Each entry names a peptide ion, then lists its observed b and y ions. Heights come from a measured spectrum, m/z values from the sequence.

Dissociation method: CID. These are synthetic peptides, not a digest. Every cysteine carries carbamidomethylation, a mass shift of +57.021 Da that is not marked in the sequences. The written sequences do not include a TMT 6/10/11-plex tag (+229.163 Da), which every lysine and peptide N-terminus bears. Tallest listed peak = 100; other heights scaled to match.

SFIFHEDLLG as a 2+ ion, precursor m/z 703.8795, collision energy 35
431.245; 6 (b5 2+)
495.766; 14 (b6 2+)
553.279; 100 (b7 2+)
577.355; 4 (b3)
609.821; 46 (b8 2+)
666.363; 27 (b9 2+)
683.336; 2 (y6)
724.423; 8 (b4)
830.404; 1 (y7)
861.482; 5 (b5)
990.525; 1 (b6)

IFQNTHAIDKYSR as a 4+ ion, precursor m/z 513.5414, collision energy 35
175.119; 4 (y1)
343.254; 8 (b1)
391.740; 39 (y4 2+)
406.898; 43 (y8 3+)
425.214; 2 (y3)
440.580; 17 (y9 3+)
449.253; 19 (y5 2+)
478.595; 6 (y10 3+)
485.769; 24 (b6 2+)
490.323; 17 (b2)
505.795; 50 (y6 2+)
521.288; 11 (b7 2+)
541.314; 100 (y7 2+)
570.304; 7 (y12 3+)
577.830; 3 (b8 2+)
597.338; 4 (b11 3+)
609.843; 95 (y8 2+)
618.381; 20 (b3)
626.349; 23 (b12 3+)
635.343; 22 (b9 2+)
660.367; 16 (y9 2+)
717.389; 11 (y10 2+)
732.424; 20 (b4)
781.418; 1 (y11 2+)
782.472; 2 (y4)
833.472; 17 (b5)
854.952; 2 (y12 2+)

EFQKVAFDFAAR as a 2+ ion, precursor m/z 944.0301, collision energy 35
317.193; 2 (y3)
359.213; 9 (b1)
464.262; 92 (y4)
506.281; 6 (b2)
579.289; 5 (y5)
581.355; 5 (b6 2+)
627.364; 3 (y9 2+)
634.340; 8 (b3)
654.889; 7 (b7 2+)
691.393; 2 (y10 2+)
712.403; 64 (b8 2+)
726.357; 8 (y6)
764.927; 50 (y11 2+)
785.937; 17 (b9 2+)
797.394; 21 (y7)
821.456; 33 (b10 2+)
856.974; 24 (b11 2+)
896.462; 16 (y8)
991.598; 21 (b4)
1090.666; 20 (b5)
1161.703; 14 (b6)
1253.720; 8 (y9)
1308.772; 9 (b7)
1381.779; 4 (y10)
1423.799; 100 (b8)
1528.847; 10 (y11)
1570.867; 3 (b9)
1641.904; 5 (b10)
1712.941; 12 (b11)

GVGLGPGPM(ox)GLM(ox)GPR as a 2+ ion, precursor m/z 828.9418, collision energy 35
287.192; 14 (b1)
386.260; 43 (b2)
443.282; 43 (b3)
556.366; 100 (b4)
613.387; 100 (b5)
767.461; 14 (b7)
1011.549; 14 (b9)
1044.496; 43 (y10)
1101.518; 71 (y11)
1271.624; 29 (y13)

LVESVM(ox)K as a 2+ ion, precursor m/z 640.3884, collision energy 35
343.254; 100 (b1)
376.276; 100 (y1)
442.323; 100 (b2)
571.365; 100 (b3)
622.380; 100 (y3)
709.412; 50 (y4)
757.466; 50 (b5)
838.454; 100 (y5)
937.523; 100 (y6)

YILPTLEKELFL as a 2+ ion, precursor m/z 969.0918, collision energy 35
392.254; 2 (y3)
393.234; 26 (b1)
506.318; 49 (b2)
611.368; 5 (y8 2+)
619.402; 58 (b3)
659.895; 1 (y9 2+)
708.947; 12 (b8 2+)
716.454; 3 (b4)
772.979; 6 (y11 2+)
773.468; 52 (b9 2+)
817.502; 6 (b5)
830.010; 70 (b10 2+)
878.555; 14 (y5)
903.544; 100 (b11 2+)
930.586; 5 (b6)
1007.597; 8 (y6)
1059.629; 9 (b7)
1120.682; 5 (y7)
1221.729; 5 (y8)
1318.782; 92 (y9)
1431.866; 30 (y10)
1544.950; 14 (y11)
1545.929; 6 (b9)

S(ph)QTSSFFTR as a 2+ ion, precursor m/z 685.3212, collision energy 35
276.167; 9 (y2)
285.655; 7 (y4 2+)
329.171; 9 (y5 2+)
397.169; 42 (b1)
423.235; 22 (y3)
487.241; 32 (y8 2+)
525.227; 3 (b2)
570.303; 49 (y4)
657.336; 100 (y5)
713.307; 6 (b4)
744.367; 43 (y6)
800.339; 33 (b5)
845.415; 56 (y7)
947.407; 12 (b6)
973.474; 83 (y8)
1094.476; 17 (b7)
1195.523; 9 (b8)

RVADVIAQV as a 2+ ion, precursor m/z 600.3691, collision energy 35
246.145; 3 (y2)
317.182; 3 (y3)
336.206; 22 (b4 2+)
385.740; 6 (b5 2+)
386.271; 3 (b1)
430.266; 1 (y4)
442.282; 23 (b6 2+)
477.800; 23 (b7 2+)
485.340; 2 (b2)
529.334; 6 (y5)
541.830; 100 (b8 2+)
556.377; 5 (b3)
671.404; 19 (b4)
770.472; 9 (b5)
883.556; 20 (b6)
954.593; 28 (b7)
1082.652; 2 (b8)

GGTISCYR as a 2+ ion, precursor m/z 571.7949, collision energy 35
175.119; 25 (y1)
287.192; 9 (b1)
293.126; 1 (y4 2+)
338.182; 18 (y2)
344.213; 8 (b2)
349.668; 3 (y5 2+)
400.192; 4 (y6 2+)
428.703; 15 (y7 2+)
445.261; 58 (b3)
498.213; 18 (y3)
558.345; 79 (b4)
585.245; 20 (y4)
645.377; 52 (b5)
698.329; 23 (y5)
799.377; 10 (y6)
805.408; 100 (b6)
856.398; 21 (y7)
968.471; 63 (b7)